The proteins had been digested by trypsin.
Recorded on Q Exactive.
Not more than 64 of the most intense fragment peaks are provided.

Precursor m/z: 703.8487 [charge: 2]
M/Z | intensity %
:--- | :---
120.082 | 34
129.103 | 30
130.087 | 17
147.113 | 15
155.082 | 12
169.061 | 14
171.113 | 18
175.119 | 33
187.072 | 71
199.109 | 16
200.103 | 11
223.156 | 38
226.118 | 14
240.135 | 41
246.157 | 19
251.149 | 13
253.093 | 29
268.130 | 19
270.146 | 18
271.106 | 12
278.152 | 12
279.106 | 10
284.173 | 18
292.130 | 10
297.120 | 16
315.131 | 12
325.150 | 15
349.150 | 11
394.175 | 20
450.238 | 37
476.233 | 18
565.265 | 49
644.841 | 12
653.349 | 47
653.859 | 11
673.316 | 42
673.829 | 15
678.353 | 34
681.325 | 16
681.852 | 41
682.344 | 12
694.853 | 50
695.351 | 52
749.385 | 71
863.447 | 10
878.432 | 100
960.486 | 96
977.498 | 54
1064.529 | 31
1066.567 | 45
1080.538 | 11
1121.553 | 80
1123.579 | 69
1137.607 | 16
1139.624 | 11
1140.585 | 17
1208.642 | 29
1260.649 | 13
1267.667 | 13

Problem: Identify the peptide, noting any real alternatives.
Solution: EGVGSVEAIDTAMK (prob. 99%)

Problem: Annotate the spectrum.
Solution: 147.113 is y1, 278.152 is y2, 450.238 is y4, 565.265 is y5, 678.353 is y6, 749.385 is y7, 878.432 is y8, 977.498 is y9, 1064.529 is y10, 1121.553 is y11, 187.072 is b2, 129.103 is y1-H2O, 130.087 is y1-NH3, 169.061 is b2-H2O, 268.130 is b3-H2O, 325.150 is b4-H2O

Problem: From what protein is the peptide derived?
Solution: Hbd, 3-hydroxybutyryl-CoA dehydrogenase (hbd, Q57AT5), residues 206 to 219.

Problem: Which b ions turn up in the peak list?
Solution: b2.

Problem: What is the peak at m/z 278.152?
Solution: The ion y2 accounts for m/z 278.152: the last 2 residues (MK), charge 1+.